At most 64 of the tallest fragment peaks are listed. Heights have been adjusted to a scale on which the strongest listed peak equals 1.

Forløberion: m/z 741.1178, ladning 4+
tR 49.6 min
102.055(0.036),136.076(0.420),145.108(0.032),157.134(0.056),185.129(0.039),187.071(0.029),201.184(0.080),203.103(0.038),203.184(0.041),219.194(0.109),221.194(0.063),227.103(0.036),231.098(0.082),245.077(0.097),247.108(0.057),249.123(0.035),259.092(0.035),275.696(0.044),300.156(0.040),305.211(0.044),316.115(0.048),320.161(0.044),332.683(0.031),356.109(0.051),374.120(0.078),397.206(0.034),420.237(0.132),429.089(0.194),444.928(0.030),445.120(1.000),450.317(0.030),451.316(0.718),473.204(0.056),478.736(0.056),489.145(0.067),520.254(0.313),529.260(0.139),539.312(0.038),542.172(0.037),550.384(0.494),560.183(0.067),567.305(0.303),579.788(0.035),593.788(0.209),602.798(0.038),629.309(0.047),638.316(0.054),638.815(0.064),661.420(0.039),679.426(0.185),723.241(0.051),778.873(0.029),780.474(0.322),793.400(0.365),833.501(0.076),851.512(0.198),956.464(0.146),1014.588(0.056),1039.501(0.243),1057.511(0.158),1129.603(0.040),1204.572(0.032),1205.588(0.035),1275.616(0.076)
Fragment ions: 451.316 = y1 +K[iTRAQ8plex], 550.384 = y2 +V, 275.696 = y2²⁺, 679.426 = y3 +E, 780.474 = y4 +T, 851.512 = y5 +A, 1129.603 = y7 +DY, 420.237 = b1 +[iTRAQ8plex]-D, 567.305 = b2 +F, 793.400 = b4 +PE, 956.464 = b5 +Y, 1057.511 = b6 +T, 1204.572 = b7 +F, 1275.616 = b8 +A, 661.420 = y3-H2O, 833.501 = y5-H2O, 1039.501 = b6-H2O, 539.312 = a2, 157.134 = internal AI-CO, 185.129 = internal AI, 187.071 = internal AD, 203.103 = internal TE-CO, 227.103 = internal PE, 231.098 = internal TE, 245.077 = internal DE, 249.123 = internal TF, 259.092 = internal EE, 300.156 = internal IAD, 316.115 = internal ADE, 320.161 = internal TFA, 356.109 = internal DEE-H2O, 374.120 = internal DEE, 489.145 = internal DEED, 102.055 = immonium E, 136.076 = immonium Y, 305.211 = cleaved tag, 1205.588 = b7 13C
Best candidate: [iTRAQ8plex]-DFPEYTFAIADEEDYATEVK[iTRAQ8plex] (very high)
Elemental formula: C121[13C]14H197N27[15N]2O45
Theoretical neutral mass: 2960.4429 Da
Share of listed intensity explained: 62%
Bond coverage: 13 of 19
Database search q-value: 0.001
From protein: Protein disulfide-isomerase A4 (Pdia4, P38659)
Precursor neutral mass: 2960.442 Da
Residues the ladder does not order: P3-E4, I9-E13, D14-Y15

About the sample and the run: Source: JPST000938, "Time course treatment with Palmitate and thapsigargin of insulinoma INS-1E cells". The sample was taken from Rattus rattus. Recorded for this sample: material: INS-1E insulinoma cells; strain: INS-1E. Cleaved with trypsin. Tandem mass spectra were obtained on LTQ Orbitrap Velos by means of HCD fragmentation.